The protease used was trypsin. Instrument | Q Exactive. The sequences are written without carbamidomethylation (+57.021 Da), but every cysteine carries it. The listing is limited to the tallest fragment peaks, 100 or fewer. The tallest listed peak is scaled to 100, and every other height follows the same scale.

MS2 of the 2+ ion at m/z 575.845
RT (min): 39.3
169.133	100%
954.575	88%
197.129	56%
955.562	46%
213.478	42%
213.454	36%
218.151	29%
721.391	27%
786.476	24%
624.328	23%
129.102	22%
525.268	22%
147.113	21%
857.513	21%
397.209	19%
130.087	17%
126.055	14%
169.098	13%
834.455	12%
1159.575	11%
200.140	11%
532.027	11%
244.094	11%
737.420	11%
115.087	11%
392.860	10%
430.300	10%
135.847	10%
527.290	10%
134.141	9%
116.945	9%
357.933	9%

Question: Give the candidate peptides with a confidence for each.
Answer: VPPALDQVIAK (0.99)

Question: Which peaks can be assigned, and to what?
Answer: y1-H2O (129.102), y1-NH3 (130.087), y1 (147.113), internal-PA (169.098), a2 (169.133), b2 (197.129), y2-H2O (200.140), y2 (218.151), internal-DQ (244.094), internal-PALD (397.209), y4 (430.300), internal-PALDQ (525.268), b7 (721.391), y7 (786.476), y8 (857.513), y9 (954.575)

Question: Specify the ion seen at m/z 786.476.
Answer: Ion y7 is the peak at m/z 786.476: the last 7 residues (LDQVIAK), charge 1+.

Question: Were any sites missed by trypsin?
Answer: Zero missed sites.

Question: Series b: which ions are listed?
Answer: b2 and b7.

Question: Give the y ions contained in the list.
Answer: y1, y2, y4, y7, y8 and y9.